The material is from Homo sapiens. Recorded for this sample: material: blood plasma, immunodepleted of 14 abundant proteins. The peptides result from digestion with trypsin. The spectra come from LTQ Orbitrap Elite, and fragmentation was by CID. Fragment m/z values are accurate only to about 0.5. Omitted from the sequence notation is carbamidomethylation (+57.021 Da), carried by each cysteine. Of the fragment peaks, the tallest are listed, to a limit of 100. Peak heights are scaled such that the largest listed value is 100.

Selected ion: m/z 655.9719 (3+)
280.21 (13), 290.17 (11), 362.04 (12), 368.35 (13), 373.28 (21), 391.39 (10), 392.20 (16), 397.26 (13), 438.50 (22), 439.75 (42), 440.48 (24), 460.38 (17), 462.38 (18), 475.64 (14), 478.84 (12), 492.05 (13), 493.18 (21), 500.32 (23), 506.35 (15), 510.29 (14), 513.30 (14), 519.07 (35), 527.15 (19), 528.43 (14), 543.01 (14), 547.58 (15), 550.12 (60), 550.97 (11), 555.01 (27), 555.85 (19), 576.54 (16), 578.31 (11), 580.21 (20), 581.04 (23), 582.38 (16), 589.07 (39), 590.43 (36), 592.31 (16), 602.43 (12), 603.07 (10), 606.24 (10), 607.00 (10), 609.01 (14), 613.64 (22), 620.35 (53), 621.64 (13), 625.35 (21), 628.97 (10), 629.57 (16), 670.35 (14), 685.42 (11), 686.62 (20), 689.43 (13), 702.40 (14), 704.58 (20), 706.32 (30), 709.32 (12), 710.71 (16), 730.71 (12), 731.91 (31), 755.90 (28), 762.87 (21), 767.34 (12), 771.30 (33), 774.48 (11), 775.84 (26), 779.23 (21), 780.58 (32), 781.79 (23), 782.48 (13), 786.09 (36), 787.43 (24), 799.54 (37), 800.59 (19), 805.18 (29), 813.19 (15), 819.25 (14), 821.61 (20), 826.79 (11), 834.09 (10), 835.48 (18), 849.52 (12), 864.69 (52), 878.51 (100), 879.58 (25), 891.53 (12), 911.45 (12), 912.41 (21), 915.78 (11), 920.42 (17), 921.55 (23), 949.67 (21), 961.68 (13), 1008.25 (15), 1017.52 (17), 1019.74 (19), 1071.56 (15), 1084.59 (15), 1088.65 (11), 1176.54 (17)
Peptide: HTASAW[Dioxidation]LMSAPNSGPHNR (fair); or HTASAWLM[Dioxidation]SAPNSGPHNR (speculative)
Observed mass: 1964.894 Da
Peak assignments under the best match:
878.51: y8
439.75: y8^2
949.67: y9
475.64: y9^2
519.07: y10^2
864.69: y16^2
397.26: b4
799.54: b7
1017.52: b9
1088.65: b10
771.30: b15^2
800.59: b7 M+1
879.58: y8 M+1